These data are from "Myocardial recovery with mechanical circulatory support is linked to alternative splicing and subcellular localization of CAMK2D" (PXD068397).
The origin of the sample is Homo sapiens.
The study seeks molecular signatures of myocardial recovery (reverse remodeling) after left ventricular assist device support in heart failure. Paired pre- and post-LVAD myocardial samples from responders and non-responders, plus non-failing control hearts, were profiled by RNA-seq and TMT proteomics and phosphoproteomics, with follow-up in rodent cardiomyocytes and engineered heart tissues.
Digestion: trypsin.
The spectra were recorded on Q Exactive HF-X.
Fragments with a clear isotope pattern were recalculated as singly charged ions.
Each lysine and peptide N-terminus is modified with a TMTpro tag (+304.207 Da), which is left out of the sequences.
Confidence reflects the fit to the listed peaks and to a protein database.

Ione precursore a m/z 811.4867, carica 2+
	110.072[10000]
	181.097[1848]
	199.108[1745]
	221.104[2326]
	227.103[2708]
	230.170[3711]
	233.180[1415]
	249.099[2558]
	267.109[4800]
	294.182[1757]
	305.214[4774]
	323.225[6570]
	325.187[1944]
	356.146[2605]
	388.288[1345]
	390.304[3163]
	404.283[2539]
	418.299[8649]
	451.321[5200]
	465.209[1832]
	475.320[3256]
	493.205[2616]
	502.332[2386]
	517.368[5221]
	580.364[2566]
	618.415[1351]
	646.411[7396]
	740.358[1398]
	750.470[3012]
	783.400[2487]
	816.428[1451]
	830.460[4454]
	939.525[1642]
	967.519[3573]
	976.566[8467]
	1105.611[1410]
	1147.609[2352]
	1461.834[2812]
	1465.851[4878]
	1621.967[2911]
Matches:
1. LVEPEGLEK	very strong, 99%
Mods: only the fixed ones; Formula: C61[13C]14H126N12[15N]4O22; Termini: one end was not made by the enzyme
Peak identities: 305.214 (tag ion), 356.146 (internal EPE), 390.304 (a1), 418.299 (b1), 451.321 (y1), 517.368 (b2), 580.364 (y2), 618.415 (a3), 646.411 (b3), 750.470 (y4), 976.566 (y6), 1105.611 (y7), 1621.967 (precursor)